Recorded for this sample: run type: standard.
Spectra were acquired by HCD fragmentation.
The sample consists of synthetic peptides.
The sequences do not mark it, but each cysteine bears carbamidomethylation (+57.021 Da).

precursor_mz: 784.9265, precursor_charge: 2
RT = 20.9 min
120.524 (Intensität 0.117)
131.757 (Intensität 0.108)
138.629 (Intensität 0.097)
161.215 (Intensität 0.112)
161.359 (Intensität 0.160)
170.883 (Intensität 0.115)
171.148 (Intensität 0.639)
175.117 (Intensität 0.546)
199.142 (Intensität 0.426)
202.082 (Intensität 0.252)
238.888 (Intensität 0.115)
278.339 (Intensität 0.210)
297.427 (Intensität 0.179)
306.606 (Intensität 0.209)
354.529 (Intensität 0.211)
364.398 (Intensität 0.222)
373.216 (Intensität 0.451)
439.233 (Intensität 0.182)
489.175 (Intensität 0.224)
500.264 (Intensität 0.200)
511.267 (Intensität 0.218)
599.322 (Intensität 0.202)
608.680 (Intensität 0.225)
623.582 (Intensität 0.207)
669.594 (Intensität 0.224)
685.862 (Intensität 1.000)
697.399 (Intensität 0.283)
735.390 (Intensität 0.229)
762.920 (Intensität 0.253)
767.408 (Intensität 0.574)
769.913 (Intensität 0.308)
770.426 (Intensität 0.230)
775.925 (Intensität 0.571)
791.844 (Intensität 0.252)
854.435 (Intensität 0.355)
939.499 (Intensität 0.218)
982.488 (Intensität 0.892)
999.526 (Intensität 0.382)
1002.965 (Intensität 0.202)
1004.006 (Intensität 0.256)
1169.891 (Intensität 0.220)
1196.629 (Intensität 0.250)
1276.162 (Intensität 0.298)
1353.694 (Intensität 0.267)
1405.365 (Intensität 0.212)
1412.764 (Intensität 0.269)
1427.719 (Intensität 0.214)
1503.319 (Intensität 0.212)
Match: VVNSGLGASPASRPTR
Conf.: 90%
Lower-ranked matches: none
Calculated monoisotopic mass: 1567.8431 Da | Mass error: -2.9 ppm | Explained intensity: 40% | Bond coverage: 5 of 15 | Observed mass: 1567.838 Da
Marked peaks: 685.86 is y14 2+, 171.15 is a2, 775.93 is precursor-H2O 2+, 175.12 is y1, 373.22 is y3, 199.14 is b2, 999.53 is y10, 854.44 is y8-NH3, 202.08 is NS internal, 1196.63 is b13, 735.39 is y15 2+, 599.32 is y5-NH3, 500.26 is y10 2+